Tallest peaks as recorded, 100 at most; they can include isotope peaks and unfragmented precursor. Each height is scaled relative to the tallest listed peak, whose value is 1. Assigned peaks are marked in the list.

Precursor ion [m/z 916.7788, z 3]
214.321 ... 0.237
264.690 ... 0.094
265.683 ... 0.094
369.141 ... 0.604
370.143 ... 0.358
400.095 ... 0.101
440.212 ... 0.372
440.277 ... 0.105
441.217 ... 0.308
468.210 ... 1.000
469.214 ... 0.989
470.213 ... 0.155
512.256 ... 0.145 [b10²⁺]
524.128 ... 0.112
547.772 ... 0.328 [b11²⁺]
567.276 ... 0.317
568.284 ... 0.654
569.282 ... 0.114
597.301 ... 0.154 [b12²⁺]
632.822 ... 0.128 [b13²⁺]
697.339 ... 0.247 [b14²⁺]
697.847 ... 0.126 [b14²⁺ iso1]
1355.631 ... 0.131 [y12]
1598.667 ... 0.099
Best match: SRPK[Lactyl]SGGSGHAVAEPASPEQELDQNK
Posterior probability: 30%

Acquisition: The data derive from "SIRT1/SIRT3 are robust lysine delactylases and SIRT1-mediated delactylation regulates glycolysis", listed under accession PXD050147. organism=Homo sapiens. Experimental condition: strain: HepG2; material: cells; health: hepatoblastoma; genotype: wild type; extract: lysine lactylation peptide enrichment (pan anti-Kla). The enzyme used for digestion was trypsin. Recorded with HCD fragmentation (instrument: Q Exactive HF).